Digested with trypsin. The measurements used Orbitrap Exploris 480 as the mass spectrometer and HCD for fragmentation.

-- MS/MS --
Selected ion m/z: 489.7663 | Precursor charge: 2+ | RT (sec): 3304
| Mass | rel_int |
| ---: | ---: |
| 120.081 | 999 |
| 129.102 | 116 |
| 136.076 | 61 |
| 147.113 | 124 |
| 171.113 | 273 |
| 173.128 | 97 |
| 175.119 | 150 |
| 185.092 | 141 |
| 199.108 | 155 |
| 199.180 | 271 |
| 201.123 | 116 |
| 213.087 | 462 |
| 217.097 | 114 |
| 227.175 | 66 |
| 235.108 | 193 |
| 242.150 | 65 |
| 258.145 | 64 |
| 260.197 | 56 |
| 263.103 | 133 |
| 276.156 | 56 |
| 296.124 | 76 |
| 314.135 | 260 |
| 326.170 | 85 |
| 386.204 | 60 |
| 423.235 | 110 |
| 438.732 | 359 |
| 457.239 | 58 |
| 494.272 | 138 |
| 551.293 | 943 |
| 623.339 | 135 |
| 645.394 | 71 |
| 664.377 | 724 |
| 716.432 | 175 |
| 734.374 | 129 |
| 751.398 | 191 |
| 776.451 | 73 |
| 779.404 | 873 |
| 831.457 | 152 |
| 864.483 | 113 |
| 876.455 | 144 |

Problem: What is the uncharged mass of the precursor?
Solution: M = (m/z − 1.00728) × 2 = 977.518 Da.

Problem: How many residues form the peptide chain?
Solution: The peptide has 9 residues.

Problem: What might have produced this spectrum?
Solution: FDASNLAIK
Assignment confidence: secure, 99%

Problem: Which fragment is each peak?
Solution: 120.081 is F immonium, 129.102 is y1-H2O+, 147.113 is y1+, 235.108 is a2+, 260.197 is y2+, 263.103 is b2+, 386.204 is internal-ASNL, 645.394 is y6+, 716.432 is y7+, 831.457 is y8+
Apparently also in the isolation window: TPDLGAFTR [z=2] - 175.119 is y1+, 199.108 is b2+, 314.135 is b3+, 423.235 is y3+, 494.272 is y4+, 551.293 is y5+, 664.377 is y6+, 779.404 is y7+, 876.455 is y8+